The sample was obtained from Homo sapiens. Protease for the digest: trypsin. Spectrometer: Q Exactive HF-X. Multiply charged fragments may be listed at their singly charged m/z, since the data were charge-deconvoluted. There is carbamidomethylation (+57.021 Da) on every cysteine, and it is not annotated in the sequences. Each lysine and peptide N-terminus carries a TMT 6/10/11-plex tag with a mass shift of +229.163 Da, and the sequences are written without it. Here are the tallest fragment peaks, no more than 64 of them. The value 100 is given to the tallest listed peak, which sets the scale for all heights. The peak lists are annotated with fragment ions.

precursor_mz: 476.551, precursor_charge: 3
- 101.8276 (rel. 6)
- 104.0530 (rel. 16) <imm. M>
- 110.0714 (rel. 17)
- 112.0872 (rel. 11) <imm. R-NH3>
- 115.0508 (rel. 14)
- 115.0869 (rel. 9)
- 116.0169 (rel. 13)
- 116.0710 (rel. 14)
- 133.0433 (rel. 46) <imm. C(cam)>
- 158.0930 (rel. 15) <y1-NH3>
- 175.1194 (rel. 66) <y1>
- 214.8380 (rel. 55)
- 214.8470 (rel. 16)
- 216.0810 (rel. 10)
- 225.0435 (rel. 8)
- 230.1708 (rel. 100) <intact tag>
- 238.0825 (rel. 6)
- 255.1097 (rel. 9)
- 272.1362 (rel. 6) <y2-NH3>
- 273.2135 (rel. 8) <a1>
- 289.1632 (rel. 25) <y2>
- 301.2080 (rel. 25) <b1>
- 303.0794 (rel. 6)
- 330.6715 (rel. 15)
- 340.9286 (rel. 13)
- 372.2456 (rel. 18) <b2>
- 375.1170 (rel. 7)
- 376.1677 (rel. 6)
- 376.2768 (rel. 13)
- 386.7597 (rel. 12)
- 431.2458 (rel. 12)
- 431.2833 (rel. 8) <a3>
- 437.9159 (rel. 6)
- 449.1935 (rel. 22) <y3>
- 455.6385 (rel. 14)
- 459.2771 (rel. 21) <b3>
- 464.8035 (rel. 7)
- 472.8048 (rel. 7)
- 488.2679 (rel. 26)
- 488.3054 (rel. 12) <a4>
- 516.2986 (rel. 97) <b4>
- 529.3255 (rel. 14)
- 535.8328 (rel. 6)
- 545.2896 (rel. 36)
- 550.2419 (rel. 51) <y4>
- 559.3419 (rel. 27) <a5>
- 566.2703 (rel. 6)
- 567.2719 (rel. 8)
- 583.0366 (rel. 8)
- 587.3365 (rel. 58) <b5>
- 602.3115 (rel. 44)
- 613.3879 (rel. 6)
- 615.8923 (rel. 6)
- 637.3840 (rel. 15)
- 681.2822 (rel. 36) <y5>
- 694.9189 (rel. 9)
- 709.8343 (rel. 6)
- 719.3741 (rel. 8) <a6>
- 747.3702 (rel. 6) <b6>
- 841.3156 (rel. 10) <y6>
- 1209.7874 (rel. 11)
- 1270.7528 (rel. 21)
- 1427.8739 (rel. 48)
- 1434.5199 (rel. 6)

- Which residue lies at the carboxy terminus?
  That is arginine (R).

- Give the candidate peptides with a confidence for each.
  AASGACMTCNR, probability 0.99

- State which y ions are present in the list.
  y1, y2, y3, y4, y5 and y6.

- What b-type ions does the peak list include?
  b1, b2, b3, b4, b5 and b6.

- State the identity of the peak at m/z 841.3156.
  That peak, m/z 841.3156, is y6: the last 6 residues (CMTCNR), charge 1+.

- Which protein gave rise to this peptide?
  Protein AF-17 (MLLT6, P55198), residues 132 to 142.